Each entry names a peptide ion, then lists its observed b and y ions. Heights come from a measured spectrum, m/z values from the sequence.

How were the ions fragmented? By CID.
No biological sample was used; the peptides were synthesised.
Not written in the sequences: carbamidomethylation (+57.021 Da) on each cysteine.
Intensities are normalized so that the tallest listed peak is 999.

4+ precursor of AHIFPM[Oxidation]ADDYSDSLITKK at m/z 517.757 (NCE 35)
1177.498	1 <b10>
1169.605	1 <y10>
1054.578	1 <y9>
1014.435	3 <b9>
899.408	1 <b8>
897.406	1 <b16++>
891.515	5 <y8>
873.916	3 <y15++>
846.882	3 <b15++>
804.483	5 <y7>
800.382	29 <y14++>
790.340	2 <b14++>
784.381	6 <b7>
751.856	110 <y13++>
733.798	7 <b13++>
713.344	67 <b6>
690.282	22 <b12++>
689.456	17 <y6>
678.338	999 <y12++>
666.328	4 <y17+++>
642.820	511 <y11++>
641.305	2 <b17+++>
632.769	8 <b11++>
620.641	18 <y16+++>
602.424	10 <y5>
589.253	12 <b10++>
585.306	191 <y10++>
582.947	81 <y15+++>
566.309	54 <b5>
533.924	388 <y14+++>
527.793	60 <y9++>
507.721	25 <b9++>
489.340	40 <y4>
469.256	261 <b4>
452.561	36 <y12+++>
450.208	57 <b8++>
446.261	16 <y8++>
428.882	12 <y11+++>
402.745	6 <y7++>
392.694	118 <b7++>
390.540	5 <y10+++>
376.255	16 <y3>
357.176	254 <b6++>
352.197	1 <y9+++>
345.231	27 <y6++>
322.187	125 <b3>
283.658	109 <b5++>
275.208	3 <y2>
268.832	1 <y7+++>
245.173	11 <y4++>
235.132	3 <b4++>
230.490	5 <y6+++>
209.103	23 <b2>
201.479	3 <y5+++>
163.785	1 <y4+++>
147.113	1 <y1>

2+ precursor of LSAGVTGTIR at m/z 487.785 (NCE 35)
861.479	105 <y9>
800.451	12 <b9>
774.447	557 <y8>
703.410	337 <y7>
687.367	11 <b8>
646.388	136 <y6>
586.320	20 <b7>
547.320	999 <y5>
529.298	117 <b6>
446.272	361 <y4>
431.243	67 <y9++>
428.250	338 <b5>
389.251	51 <y3>
387.727	175 <y8++>
352.208	2 <y7++>
329.182	60 <b4>
323.698	13 <y6++>
288.203	31 <y2>
274.164	1 <y5++>
272.160	16 <b3>
201.123	140 <b2>
175.119	18 <y1>

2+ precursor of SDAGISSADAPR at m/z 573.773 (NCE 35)
1059.506	1 <y11>
972.427	4 <b11>
944.480	25 <y10>
875.374	84 <b10>
873.442	101 <y9>
816.421	67 <y8>
804.337	66 <b9>
703.337	999 <y7>
689.310	43 <b8>
618.273	39 <b7>
616.305	182 <y6>
531.241	72 <b6>
530.257	26 <y11++>
529.273	102 <y5>
472.743	149 <y10++>
458.236	95 <y4>
444.209	398 <b5>
437.225	6 <y9++>
352.172	1 <y7++>
343.209	86 <y3>
331.125	66 <b4>
308.656	1 <y6++>
274.103	26 <b3>
272.172	102 <y2>
203.066	15 <b2>
175.119	9 <y1>

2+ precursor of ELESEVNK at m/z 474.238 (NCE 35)
818.425	2 <y7>
801.362	12 <b7>
705.341	294 <y6>
687.320	49 <b6>
588.251	10 <b5>
576.299	999 <y5>
489.267	342 <y4>
459.209	4 <b4>
409.716	9 <y7++>
372.177	30 <b3>
360.224	481 <y3>
353.174	196 <y6++>
288.653	2 <y5++>
261.156	465 <y2>
245.137	9 <y4++>
243.134	78 <b2>
147.113	116 <y1>

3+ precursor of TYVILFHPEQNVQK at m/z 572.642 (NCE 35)
1126.564	1 <y9>
979.496	1 <y8>
874.482	4 <b7>
842.437	11 <y7>
807.936	18 <y13++>
745.384	3 <y6>
737.423	7 <b6>
726.404	999 <y12++>
721.377	3 <b12++>
676.870	299 <y11++>
620.328	92 <y10++>
616.341	2 <y5>
614.822	1 <b10++>
590.355	10 <b5>
563.786	108 <y9++>
490.251	16 <y8++>
488.283	2 <y4>
486.271	7 <b8++>
477.271	18 <b4>
421.722	10 <y7++>
374.240	4 <y3>
373.196	6 <y6++>
364.187	41 <b3>
275.171	3 <y2>
265.118	90 <b2>
244.645	1 <y4++>